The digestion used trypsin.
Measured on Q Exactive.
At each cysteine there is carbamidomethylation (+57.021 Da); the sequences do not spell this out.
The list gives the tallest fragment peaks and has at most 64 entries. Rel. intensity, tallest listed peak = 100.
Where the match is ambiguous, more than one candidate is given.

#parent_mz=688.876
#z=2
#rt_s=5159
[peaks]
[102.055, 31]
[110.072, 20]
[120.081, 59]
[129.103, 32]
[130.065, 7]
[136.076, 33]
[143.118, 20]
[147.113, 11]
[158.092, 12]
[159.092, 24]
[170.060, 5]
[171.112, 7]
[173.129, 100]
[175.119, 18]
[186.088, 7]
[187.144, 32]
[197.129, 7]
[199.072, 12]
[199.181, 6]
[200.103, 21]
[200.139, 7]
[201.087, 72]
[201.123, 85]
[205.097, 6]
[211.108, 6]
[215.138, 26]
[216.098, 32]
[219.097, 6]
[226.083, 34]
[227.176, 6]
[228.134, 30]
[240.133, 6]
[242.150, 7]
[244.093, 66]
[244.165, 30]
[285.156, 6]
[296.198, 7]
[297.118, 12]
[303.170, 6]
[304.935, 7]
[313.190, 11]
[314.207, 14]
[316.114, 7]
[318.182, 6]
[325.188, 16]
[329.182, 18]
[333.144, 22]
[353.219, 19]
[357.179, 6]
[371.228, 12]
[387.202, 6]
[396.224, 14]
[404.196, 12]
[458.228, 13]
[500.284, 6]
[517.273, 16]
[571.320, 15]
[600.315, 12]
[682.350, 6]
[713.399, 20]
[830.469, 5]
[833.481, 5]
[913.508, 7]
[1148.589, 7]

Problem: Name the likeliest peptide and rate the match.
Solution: SLIGFAQLTINEA, probability 0.99

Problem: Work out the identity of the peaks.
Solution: imm(E) 102.055; imm(F) 120.081; a2 173.129; y2-H2O 201.087; b2 201.123; y2 219.097; b3-H2O 296.198; b3 314.207; y3-NH3 316.114; int IGF 318.182; int TIN 329.182; y3 333.144; b4-H2O 353.219; b4 371.228; b5-H2O 500.284; b6-H2O 571.320; b8 830.469; b9-H2O 913.508